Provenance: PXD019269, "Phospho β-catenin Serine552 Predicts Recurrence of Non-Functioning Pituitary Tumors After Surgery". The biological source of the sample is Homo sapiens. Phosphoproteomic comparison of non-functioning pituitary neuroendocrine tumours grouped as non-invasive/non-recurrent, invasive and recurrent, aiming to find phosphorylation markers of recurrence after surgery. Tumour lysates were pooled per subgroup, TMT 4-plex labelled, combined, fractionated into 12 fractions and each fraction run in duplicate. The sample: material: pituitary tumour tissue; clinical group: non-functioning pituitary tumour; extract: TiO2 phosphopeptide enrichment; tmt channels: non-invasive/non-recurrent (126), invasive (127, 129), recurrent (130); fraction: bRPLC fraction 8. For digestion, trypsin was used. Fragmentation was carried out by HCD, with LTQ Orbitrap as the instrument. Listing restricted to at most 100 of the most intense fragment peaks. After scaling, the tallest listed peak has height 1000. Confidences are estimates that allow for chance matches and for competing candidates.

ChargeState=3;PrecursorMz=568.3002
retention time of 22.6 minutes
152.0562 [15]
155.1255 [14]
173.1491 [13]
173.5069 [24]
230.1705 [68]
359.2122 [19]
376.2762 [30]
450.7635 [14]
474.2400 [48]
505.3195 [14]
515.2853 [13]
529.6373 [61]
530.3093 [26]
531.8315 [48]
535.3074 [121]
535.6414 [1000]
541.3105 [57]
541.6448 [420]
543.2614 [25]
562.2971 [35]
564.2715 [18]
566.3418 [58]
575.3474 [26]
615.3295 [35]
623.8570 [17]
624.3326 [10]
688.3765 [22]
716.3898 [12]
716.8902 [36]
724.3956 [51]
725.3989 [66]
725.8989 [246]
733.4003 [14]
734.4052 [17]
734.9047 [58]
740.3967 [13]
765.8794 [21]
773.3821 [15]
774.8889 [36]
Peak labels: intact tag at 230.1705; b1 at 359.2122; y1 at 376.2762; b4-H3PO4++ at 450.7635; b2 at 474.2400; y2 at 505.3195; b5-H3PO4++ at 515.2853; y5++ at 531.8315; parent-H3PO4+++ at 535.6414; b3-H3PO4 at 543.2614; parent-H2O+++ at 562.2971; b5++ at 564.2715; y6-H3PO4++ at 566.3418; y6++ at 615.3295; y7-H3PO4++ at 623.8570; y4-NH3 at 688.3765
Plausible peptides:
* [TMT6plex]-EDS[Phospho]K[TMT6plex]EAEK[TMT6plex], probability 0.99
Monoisotopic mass: 1701.8795 Da; Precursor mass error: -0.4 ppm; Measured neutral mass: 1701.879 Da; Residues whose order the peaks leave open: K4-E5